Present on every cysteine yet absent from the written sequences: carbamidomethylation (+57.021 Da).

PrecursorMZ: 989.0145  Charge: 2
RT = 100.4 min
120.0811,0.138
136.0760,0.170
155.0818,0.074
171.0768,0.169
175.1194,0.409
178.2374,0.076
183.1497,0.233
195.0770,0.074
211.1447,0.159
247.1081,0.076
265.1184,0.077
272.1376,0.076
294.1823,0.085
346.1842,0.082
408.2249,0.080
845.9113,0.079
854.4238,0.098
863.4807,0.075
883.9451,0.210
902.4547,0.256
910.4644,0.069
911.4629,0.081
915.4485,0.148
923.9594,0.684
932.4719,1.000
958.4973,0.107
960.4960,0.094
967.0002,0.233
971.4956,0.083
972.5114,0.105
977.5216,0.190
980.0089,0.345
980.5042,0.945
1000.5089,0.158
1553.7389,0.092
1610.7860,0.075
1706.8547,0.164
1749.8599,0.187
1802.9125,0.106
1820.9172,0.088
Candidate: IPPVNTNLENLYLQGNR and a sodium ion in place of a proton (+21.982 Da), position not fixed by the fragments [0.40]
Observed mass: 1976.014 Da
Identified fragments:
175.1194: y1
346.1842: y3
863.4807: y7
977.5216: y8
883.9451: y15²⁺
932.4719: y16²⁺
211.1447: b2
1000.5089: b9
1802.9125: b16
272.1376: y2-NH3
960.4960: y8-NH3
1553.7389: y13-NH3
1749.8599: y15-NH3
923.9594: y16-NH3²⁺
183.1497: a2
972.5114: a9
980.0089: precursor-H2O²⁺
980.5042: precursor-NH3²⁺
247.1081: LE[Cation:Na]-H2O internal
265.1184: LE[Cation:Na] internal
294.1823: PPV internal
408.2249: PPVN internal
136.0760: imm(Y)

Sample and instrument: Sampled organism(s): Homo sapiens. Conditions of this sample: material: annulus fibrosus; clinical group: adolescent idiopathic scoliosis (young, non-degenerated); treatment: ex vivo explant culture with heavy arginine and lysine in hypoxia (1% oxygen); time: 7 days; medium: arginine- and lysine-free alpha-MEM with 10% dialysed FBS, Arg6 and Lys4. Digested with trypsin. These are HCD spectra acquired on Orbitrap Fusion Lumos.